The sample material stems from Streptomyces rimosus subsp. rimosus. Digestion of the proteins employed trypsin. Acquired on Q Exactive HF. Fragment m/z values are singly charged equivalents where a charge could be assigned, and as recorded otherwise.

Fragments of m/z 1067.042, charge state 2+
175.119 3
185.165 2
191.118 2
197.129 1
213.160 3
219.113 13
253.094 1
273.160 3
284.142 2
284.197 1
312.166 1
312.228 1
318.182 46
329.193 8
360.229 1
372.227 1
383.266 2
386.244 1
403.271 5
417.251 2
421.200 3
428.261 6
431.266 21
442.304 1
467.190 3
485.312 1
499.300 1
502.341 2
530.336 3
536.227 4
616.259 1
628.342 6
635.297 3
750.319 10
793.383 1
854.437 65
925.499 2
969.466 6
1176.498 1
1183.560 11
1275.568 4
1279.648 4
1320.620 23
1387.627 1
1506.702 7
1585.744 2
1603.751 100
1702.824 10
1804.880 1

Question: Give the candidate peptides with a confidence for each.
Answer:
1) AFVLVPWHDVDPEAEVPGR [99%]

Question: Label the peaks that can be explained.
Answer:
  175.119 y1
  185.165 int. VL-CO
  191.118 a2
  197.129 int. VP
  213.160 int. VL
  219.113 b2
  253.094 int. HD
  284.142 int. PW
  312.166 y3-NH3
  312.228 int. VLV
  318.182 b3
  329.193 y3
  360.229 int. FVL
  403.271 a4
  421.200 int. PWH
  428.261 y4
  431.266 b4
  467.190 int. HDVD
  502.341 a5
  530.336 b5
  536.227 int. PWHD
  628.342 y6
  635.297 int. PWHDV
  750.319 int. PWHDVD
  854.437 y8
  969.466 y9
  1183.560 y11
  1279.648 b11
  1320.620 y12
  1506.702 y13
  1585.744 y14-H2O
  1603.751 y14
  1702.824 y15
  1804.880 b16

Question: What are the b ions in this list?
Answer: b2, b3, b4, b5, b11 and b16.

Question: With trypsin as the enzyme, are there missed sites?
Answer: None were missed.

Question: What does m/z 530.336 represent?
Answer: The signal at m/z 530.336 is annotated b5: the first 5 residues (AFVLV), charge 1+.